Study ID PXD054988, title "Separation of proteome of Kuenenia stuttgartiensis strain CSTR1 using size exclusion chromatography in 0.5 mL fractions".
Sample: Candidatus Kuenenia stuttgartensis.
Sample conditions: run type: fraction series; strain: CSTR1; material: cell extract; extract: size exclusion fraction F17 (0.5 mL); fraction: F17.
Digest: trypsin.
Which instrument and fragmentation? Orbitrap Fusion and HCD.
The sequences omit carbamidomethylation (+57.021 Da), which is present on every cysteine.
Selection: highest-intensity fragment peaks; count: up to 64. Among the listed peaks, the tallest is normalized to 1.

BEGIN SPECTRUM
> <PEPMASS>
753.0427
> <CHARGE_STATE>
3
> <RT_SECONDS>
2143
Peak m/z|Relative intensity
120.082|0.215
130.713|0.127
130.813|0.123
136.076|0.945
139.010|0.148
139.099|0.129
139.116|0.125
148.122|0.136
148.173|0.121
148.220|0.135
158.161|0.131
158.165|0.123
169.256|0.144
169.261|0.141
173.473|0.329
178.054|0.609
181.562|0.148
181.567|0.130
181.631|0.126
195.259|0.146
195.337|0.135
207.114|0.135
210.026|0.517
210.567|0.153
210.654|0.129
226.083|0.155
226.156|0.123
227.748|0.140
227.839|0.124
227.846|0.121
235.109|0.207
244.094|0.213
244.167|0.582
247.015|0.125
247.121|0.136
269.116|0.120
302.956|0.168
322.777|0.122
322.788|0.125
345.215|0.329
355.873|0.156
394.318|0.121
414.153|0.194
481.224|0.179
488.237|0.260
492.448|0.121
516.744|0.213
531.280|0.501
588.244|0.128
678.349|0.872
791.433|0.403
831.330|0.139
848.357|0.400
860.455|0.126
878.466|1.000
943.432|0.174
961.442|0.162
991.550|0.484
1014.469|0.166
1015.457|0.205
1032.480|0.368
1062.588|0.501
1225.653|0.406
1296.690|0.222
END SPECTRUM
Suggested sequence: ENFGGTAGNIAYALSLFGETPK, very high
Modified residues: none; Molecular formula: C102H153N25O33; Share of listed intensity explained: 59%; Source protein: Putative ribokinase RbsK (rbsK, Q1PYW4); Organism: Kuenenia stuttgartiensis; Neutral mass: 2256.106 Da; Residues the ladder does not order: E1-N2, F3-N9, G18-E19, P21-K22
Identified fragments: 120.082 imm(F); 136.076 imm(Y); 207.114 internal AY-CO; 226.083 b2-H2O; 226.156 y2-H2O; 235.109 internal AY; 244.094 b2; 244.167 y2; 345.215 y3; 531.280 y5; 588.244 b6-H2O; 678.349 y6; 791.433 y7; 831.330 b9-NH3; 848.357 b9; 860.455 y8-H2O; 878.466 y8; 943.432 b10-H2O; 961.442 b10; 991.550 y9; 1014.469 b11-H2O; 1015.457 b11-NH3; 1032.480 b11; 1062.588 y10; 1225.653 y11; 1296.690 y12